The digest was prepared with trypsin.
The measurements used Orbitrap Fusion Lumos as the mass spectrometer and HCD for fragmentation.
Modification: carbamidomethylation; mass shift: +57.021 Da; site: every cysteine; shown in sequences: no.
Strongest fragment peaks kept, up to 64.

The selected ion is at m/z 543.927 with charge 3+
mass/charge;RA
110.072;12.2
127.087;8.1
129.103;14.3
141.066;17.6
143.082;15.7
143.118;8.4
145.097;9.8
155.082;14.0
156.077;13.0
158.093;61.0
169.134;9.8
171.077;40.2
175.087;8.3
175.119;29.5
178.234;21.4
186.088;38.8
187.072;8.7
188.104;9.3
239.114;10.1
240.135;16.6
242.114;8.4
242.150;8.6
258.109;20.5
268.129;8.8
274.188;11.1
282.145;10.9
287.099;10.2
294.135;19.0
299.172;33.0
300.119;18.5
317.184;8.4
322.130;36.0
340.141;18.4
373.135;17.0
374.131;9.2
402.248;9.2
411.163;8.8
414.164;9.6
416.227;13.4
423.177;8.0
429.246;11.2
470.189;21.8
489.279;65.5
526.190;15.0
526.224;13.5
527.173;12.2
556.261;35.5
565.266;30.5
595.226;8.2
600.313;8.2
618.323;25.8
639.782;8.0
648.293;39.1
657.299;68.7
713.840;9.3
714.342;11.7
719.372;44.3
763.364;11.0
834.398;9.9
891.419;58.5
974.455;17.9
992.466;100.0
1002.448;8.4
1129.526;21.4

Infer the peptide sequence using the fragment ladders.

The precursor appears at m/z 543.927 with charge 3+; its neutral mass is 1628.759 Da.

Here is the y series, read from the C-terminus and starting from water plus a proton (19.018):
y1 175.119: +156.101 = R
y2 274.188: +99.069 = V
y3 402.248: +128.060 = Q
y4 489.279: +87.031 = S
y5 618.323: +129.044 = E
y6 719.372: +101.049 = T
y7 834.398: +115.026 = D
y8 891.419: +57.021 = G
y9 992.466: +101.047 = T
y10 1129.526: +137.060 = H
From the last y ion up to MH+: 500.24 = an unread stretch

b ladder as read from the N-terminus, with a proton (1.007) as the base:
b2 186.088: +185.081 = a gap (could be A + N, or G + Q, in either order)
b3 299.172: +113.084 = L/I

b 299.172 plus y 1129.526 differs from the neutral mass plus two protons by 202.08 = a gap (could be A + M, or D + S, or T + T, in either order)

Together the steps give <gap 185.081>L<gap 202.08>HTGDTESQVR, with each open stretch written as its mass. L stands for leucine or isoleucine, which have the same mass.

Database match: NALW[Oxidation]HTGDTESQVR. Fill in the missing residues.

NA accounts for the 185.081 gap (calc. 185.080).
W[Oxidation] accounts for the 202.08 gap (calc. 202.074).
The peptide's calculated mass is 1628.754 Da.

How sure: strong
Ions assigned:
mz,ion
110.072,imm. H
158.093,a2
175.119,y1
186.088,b2
239.114,HT internal
274.188,y2
282.145,b3-NH3
299.172,b3
340.141,W[Oxidation]H internal
402.248,y3
411.163,HTGD internal
489.279,y4
556.261,y10-H2O^2
565.266,y10^2
600.313,y5-H2O
618.323,y5
657.299,y11-H2O^2
713.840,y12-H2O^2
714.342,y12-H2O^2+i
719.372,y6
834.398,y7
891.419,y8
974.455,y9-H2O
992.466,y9
1129.526,y10